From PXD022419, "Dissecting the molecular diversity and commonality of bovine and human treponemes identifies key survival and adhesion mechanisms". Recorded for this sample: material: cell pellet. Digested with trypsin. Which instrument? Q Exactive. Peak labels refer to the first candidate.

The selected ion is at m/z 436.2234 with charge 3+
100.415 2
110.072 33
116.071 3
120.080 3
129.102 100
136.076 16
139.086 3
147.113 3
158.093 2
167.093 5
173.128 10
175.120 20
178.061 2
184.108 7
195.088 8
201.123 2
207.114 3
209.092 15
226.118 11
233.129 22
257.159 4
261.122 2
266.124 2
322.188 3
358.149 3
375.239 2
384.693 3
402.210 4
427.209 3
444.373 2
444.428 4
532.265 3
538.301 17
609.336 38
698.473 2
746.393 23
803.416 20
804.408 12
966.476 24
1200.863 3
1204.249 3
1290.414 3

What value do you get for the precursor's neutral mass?
First m/z − 1.00728, then × 3: 1305.648 Da.

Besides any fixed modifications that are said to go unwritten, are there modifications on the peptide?
No modifications to list.

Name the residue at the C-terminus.
R, that is, arginine.

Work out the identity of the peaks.
y(1) +R = 175.12; y(3) +TV = 375.24; y(4) +Y = 538.30; y(5) +A = 609.34; y(6) +H = 746.39; y(7) +G = 803.42; y(7)++ = 402.21; y(8) +Y = 966.48; y(9)++ +P = 532.27; y(1)-NH3 = 158.09; y(2)-NH3 = 257.16; b(2)-H2O = 226.12; int(GH-CO) = 167.09; int(TV-CO) = 173.13; int(GH) = 195.09; int(TV) = 201.12; int(PY-CO) = 233.13; int(PY) = 261.12; int(GHA) = 266.12; int(YGH) = 358.15; H immonium = 110.07; Y immonium = 136.08

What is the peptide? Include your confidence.
1) DKPYGHAYTVR (98%)

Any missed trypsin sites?
No, none.

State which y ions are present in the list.
y1, y3, y4, y5, y6, y7, y8 and y9.

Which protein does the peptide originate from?
Aminopeptidase (FUT82_09760, A0AAE6IU81, Treponema phagedenis), residues 268 to 278; the same sequence is also encoded elsewhere (other genes: 1).

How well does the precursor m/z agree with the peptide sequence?
m/z calculated: 436.2228. Resulting error: +1.4 ppm.